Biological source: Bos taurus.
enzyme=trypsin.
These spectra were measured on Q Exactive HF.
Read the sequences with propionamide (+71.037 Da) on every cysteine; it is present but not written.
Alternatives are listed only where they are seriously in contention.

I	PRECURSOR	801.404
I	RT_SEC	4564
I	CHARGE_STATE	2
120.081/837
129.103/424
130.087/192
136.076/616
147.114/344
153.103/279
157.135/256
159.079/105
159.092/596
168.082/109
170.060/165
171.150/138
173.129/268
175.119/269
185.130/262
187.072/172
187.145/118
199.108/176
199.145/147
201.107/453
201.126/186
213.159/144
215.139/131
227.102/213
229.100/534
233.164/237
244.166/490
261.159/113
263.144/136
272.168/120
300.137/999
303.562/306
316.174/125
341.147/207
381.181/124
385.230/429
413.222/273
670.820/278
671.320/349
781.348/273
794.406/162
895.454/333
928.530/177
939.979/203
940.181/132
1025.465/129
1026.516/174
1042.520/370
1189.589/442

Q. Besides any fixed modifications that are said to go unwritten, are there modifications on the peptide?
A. No reportable modification.

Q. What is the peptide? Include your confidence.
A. PMAIFFTSGTTGFPK (prob. 99%)

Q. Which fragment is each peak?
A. y1 147.11, y2 244.17, y8 794.41, y10 1042.52, y11 1189.59, b2 229.10, b3 300.14, b4 413.22, b8 895.45, y1-H2O 129.10, y1-NH3 130.09, a2 201.11, a4 385.23, imm F 120.08